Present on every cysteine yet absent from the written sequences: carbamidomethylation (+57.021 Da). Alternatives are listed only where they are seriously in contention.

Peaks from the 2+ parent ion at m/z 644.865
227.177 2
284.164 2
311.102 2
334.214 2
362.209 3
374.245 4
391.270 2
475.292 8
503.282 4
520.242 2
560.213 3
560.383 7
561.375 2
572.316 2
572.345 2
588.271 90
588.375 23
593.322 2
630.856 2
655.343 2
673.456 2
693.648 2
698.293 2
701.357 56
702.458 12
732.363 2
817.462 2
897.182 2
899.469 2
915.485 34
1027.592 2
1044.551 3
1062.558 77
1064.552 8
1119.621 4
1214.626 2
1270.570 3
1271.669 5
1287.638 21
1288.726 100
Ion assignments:
1288.726  precursor
588.271  y5
1062.558  y8
701.357  y6
915.485  y7
588.375  b4
475.292  IFK(+86.04) internal
560.383  a4
374.245  b3
362.209  FK(+86.04) internal
1044.551  y8-H2O
1027.592  b8
227.177  b2
334.214  FK(+86.04)-CO internal
572.345  FK(+86.04)LP internal
Putative IDs:
1. IIFK(+86.04)LPNDSR | strong
PTMs: hydroxyisobutyrylation on K4
Monoisotopic mass: 1287.7187 Da
Intensity explained: 82%
Bond coverage: 5 of 9
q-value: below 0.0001
From protein: FAS-associated factor 2 (Faf2, Q3TDN2)
Precursor neutral mass: 1287.715 Da
Residues whose order the peaks leave open: P6-D8, S9-R10

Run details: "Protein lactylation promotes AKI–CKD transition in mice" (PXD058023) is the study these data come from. Source organism: Mus musculus. Sample details: material: kidney. For digestion, trypsin was used. Instrument | timsTOF Pro. These are deconvoluted peaks, so an ion of higher charge, the precursor included, can appear at its 1+ m/z.